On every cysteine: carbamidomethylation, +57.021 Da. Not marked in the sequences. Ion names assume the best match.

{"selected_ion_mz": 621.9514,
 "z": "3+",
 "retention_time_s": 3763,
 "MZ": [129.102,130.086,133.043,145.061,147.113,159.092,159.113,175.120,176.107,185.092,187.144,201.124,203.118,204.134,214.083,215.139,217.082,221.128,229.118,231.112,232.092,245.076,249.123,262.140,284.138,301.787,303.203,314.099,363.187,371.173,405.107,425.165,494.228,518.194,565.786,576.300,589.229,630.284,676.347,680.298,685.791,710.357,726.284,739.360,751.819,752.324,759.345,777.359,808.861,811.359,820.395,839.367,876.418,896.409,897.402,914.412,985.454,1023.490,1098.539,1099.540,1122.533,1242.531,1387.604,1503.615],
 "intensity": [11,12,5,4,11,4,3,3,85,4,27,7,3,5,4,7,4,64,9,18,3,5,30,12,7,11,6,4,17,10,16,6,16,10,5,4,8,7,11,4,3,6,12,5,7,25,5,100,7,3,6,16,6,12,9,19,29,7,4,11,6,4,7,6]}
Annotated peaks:
m/z 147.113: y1
m/z 262.140: y2
m/z 363.187: y3
m/z 494.228: y4
m/z 777.359: y6
m/z 914.412: y7
m/z 985.454: y8
m/z 1098.539: y9
m/z 1387.604: y11
m/z 751.819: y12++
m/z 249.123: b2
m/z 129.102: y1-H2O
m/z 130.086: y1-NH3
m/z 759.345: y6-H2O
m/z 896.409: y7-H2O
m/z 685.791: y11-NH3++
m/z 231.112: b2-H2O
m/z 221.128: a2
m/z 187.144: int. TI-CO
m/z 201.124: int. ID-CO
m/z 215.139: int. TI
m/z 217.082: int. TD
m/z 229.118: int. ID
m/z 245.076: int. DE
m/z 284.138: int. PW
m/z 405.107: int. DEC
m/z 518.194: int. IDEC
m/z 133.043: C(cam) immonium
m/z 159.092: W immonium
Best hit: FTIDECLAHPWMTDK
Confidence: 99%
Could also be: none
Monoisotopic mass: 1862.8331 Da; Mass error: -0.4 ppm; Share of listed intensity explained: 60%; Organism: Sordaria macrospora; Residues whose order the peaks leave open: F1-T2, E5-C6, P10-W11
Probably mixed in: SGSVDPSLVFHYASDVGK (3+), giving b2 145.061, y2 204.134, b3 232.092, y3 303.203, y6 576.300, y7 739.360, y8 876.418, y9 1023.490

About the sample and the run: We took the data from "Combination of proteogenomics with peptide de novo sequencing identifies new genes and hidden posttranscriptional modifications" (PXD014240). The material is from Sordaria macrospora. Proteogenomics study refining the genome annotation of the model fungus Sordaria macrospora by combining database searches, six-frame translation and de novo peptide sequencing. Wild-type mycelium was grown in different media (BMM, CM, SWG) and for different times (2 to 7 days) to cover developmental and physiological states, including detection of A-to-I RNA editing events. Sample details: strain: R19027 (wild type); genotype: wild type; genome: PRJNA391581; material: mycelium; time: 7 days; medium: BMM liquid medium; method: trypsin digestion, pH 8. The enzyme used for digestion was trypsin.